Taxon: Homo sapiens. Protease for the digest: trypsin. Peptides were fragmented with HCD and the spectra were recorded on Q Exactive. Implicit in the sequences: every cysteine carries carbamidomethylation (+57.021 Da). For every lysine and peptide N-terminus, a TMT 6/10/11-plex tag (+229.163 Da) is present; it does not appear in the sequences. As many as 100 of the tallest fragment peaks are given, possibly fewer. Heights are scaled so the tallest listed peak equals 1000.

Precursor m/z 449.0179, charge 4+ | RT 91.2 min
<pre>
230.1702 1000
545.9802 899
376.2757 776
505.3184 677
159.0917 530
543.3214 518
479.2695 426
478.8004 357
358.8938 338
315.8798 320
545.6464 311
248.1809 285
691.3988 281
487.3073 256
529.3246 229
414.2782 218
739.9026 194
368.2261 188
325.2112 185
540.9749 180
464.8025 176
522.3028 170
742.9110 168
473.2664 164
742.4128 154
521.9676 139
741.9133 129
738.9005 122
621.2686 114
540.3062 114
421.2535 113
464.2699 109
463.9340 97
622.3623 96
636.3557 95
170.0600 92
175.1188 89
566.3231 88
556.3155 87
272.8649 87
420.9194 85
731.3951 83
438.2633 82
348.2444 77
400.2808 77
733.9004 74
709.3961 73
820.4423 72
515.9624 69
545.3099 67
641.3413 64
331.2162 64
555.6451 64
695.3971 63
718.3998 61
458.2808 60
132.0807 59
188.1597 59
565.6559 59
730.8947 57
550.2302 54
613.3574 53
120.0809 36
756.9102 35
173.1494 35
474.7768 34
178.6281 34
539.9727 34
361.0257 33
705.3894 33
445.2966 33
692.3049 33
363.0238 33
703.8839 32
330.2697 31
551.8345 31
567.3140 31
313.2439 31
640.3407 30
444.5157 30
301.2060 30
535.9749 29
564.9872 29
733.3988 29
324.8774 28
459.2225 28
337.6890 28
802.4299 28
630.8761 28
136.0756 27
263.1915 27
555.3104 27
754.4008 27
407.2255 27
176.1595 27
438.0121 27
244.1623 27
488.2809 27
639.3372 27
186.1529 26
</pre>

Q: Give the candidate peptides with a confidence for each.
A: {"TRKEEWEK": 0.95}

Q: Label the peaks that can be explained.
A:
230.1702	tag ion
376.2757	y1
505.3184	y2
159.0917	immonium W
543.3214	b5-NH3++
478.8004	b4-NH3++
691.3988	y3
487.3073	y2-H2O
414.2782	b3-NH3++
368.2261	b5+++
325.2112	b4+++
473.2664	b7+++
636.3557	b6-NH3++
709.3961	b7++
820.4423	y4
331.2162	b1
551.8345	b5++
444.5157	prec-H2O++++
337.6890	y3-NH3++
802.4299	y4-H2O
244.1623	b2++
488.2809	y7+++

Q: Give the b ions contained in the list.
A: b1, b2, b4, b5 and b7.